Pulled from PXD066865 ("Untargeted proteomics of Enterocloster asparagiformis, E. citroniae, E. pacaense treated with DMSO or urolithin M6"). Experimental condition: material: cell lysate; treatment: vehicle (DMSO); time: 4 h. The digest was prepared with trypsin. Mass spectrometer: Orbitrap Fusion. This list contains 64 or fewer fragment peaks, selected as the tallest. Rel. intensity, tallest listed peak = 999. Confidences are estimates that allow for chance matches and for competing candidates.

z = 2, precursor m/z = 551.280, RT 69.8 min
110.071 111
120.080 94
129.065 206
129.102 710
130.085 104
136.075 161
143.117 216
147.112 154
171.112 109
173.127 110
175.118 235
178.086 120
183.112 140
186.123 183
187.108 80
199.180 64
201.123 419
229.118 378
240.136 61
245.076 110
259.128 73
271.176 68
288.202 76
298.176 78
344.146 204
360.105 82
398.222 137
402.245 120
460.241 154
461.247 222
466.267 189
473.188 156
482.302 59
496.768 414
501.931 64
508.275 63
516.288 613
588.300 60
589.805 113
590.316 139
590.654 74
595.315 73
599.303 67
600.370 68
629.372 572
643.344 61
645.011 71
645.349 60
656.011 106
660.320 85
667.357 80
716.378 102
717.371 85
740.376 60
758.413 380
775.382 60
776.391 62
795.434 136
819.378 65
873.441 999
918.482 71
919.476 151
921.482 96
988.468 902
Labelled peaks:
873.441: y7
988.468: y8
516.288: y4
629.372: y5
201.123: a2
758.413: y6
229.118: b2
175.118: y1
344.146: b3
473.188: b4
402.245: y3
245.076: int(DE)
360.105: int(DDE)
288.202: y2
271.176: y2-NH3
ID: IDDELNNIR, 99%
Modified residues: none; Matched intensity: 47%; Cleavages seen: 8 of 8; Protein match: Acetate kinase (ackA, A0A3E2VGQ8); Taxon: Enterocloster citroniae; Measured neutral mass: 1100.545 Da